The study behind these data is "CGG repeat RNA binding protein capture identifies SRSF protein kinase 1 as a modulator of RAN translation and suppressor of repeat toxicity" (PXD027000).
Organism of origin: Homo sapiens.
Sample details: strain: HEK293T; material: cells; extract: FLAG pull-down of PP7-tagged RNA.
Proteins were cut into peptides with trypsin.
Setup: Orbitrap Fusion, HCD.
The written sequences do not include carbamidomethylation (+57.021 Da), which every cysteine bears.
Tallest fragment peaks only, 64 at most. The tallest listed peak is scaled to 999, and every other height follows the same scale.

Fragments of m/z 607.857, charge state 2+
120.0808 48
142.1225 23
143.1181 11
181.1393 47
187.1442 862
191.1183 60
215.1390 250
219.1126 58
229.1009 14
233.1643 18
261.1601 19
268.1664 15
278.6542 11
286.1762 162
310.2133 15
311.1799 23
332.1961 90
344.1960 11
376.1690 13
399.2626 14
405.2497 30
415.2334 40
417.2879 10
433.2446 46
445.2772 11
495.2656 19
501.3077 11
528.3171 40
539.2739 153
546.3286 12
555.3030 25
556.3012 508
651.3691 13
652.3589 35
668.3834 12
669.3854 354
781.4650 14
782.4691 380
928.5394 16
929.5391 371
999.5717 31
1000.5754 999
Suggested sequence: TIAFLLPMFR(+6)
Confidence: very high, 99%
Next best: none
Mods: a heavy SILAC label on R10 | Explained intensity: 95% | Bond coverage: 6 of 9 | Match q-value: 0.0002 | Taxon: Homo sapiens
Peaks accounted for:
immonium F 120.0808
y1 181.1393
a2 187.1442
int. AF-CO 191.1183
b2 215.1390
int. AF 219.1126
int. PM 229.1009
int. FL-CO 233.1643
int. FL 261.1601
b3-H2O 268.1664
b3 286.1762
y2-NH3 311.1799
int. IAF 332.1961
int. PMF 376.1690
a4 405.2497
b4-H2O 415.2334
b4 433.2446
b5-H2O 528.3171
y4-NH3 539.2739
b5 546.3286
y4 556.3012
y5-NH3 652.3589
y5 669.3854
y6 782.4691
y7 929.5391
y8 1000.5754